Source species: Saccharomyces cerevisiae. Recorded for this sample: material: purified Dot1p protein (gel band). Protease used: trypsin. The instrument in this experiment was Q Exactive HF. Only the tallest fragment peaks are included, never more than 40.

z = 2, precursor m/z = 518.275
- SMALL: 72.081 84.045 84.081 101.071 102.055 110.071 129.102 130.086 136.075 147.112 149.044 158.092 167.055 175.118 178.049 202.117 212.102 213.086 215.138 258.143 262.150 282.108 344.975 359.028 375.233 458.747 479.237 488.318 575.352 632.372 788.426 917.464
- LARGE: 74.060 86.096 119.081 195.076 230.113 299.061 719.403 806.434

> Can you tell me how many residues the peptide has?
Length: 10 residues.

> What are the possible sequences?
{"TQSSGSLLSR": "99%"}

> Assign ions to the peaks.
175.118 -> y1+, 262.150 -> y2+, 375.233 -> y3+, 488.318 -> y4+, 575.352 -> y5+, 632.372 -> y6+, 719.403 -> y7+, 806.434 -> y8+, 230.113 -> b2+, 158.092 -> y1-NH3+, 788.426 -> y8-H2O+, 917.464 -> y9-NH3+, 458.747 -> y9-H2O++, 212.102 -> b2-H2O+, 213.086 -> b2-NH3+, 74.060 -> a1+, 202.117 -> a2+, 258.143 -> int. GSL, 84.045 -> imm(Q-NH3), 86.096 -> imm(L/I), 101.071 -> imm(Q)